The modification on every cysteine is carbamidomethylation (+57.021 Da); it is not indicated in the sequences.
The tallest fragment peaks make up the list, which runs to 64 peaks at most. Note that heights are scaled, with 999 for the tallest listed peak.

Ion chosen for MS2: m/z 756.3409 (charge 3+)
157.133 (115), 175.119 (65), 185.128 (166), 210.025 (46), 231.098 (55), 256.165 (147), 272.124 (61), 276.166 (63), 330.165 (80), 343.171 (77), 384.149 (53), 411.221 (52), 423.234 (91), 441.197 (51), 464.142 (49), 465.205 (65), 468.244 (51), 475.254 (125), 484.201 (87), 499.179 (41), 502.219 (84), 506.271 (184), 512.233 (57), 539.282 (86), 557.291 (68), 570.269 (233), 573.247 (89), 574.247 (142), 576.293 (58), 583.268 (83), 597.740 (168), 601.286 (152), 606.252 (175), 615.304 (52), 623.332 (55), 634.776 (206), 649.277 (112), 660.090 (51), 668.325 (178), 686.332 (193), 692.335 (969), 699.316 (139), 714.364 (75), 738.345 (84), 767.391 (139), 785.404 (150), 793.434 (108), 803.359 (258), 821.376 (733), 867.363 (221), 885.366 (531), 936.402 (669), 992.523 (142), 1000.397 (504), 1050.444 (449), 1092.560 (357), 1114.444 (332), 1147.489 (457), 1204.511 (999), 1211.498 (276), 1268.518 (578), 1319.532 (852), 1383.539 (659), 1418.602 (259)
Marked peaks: y1 at 175.119 | y2 at 276.166 | y3 at 423.234 | y4 at 570.269 | y5 at 699.316 | y8 at 1000.397 | y9 at 1114.444 | y10 at 1211.498 | y10^2 at 606.252 | y11 at 1268.518 | y12 at 1383.539 | b2 at 185.128 | b3 at 256.165 | b6 at 557.291 | b7 at 686.332 | b8 at 785.404 | y4-CH4SO at 506.271 | y6-CH4SO at 692.335 | y7-CH4SO at 821.376 | y7-H2O at 867.363 | y8-CH4SO at 936.402 | y9-CH4SO at 1050.444 | y10-NH3^2 at 597.740 | b6-H2O at 539.282 | b7-H2O at 668.325 | b8-H2O at 767.391 | a2 at 157.133 | internal AAE at 272.124 | internal TEV at 330.165 | internal DGPN at 384.149
Sequences that fit:
- ALAAETEVVDGPNDEGEM(ox)FTR (near certain)
Formula: C94H147N25O38S | Monoisotopic mass: 2266.0060 Da | Share of listed intensity explained: 57% | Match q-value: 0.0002

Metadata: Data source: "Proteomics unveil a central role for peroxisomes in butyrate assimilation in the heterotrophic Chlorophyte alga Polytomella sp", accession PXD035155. The sample analysed here came from Polytomella sp. SAG 198.80. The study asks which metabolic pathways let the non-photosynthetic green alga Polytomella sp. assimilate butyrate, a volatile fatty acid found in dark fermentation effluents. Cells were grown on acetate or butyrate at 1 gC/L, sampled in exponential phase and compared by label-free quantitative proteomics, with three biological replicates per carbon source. Sample details: strain: SAG 198.80; material: cells; medium: HBP medium with butyrate (1 gC/L); time: exponential growth phase. Protease for the digest: trypsin. MS instrument: Q Exactive HF.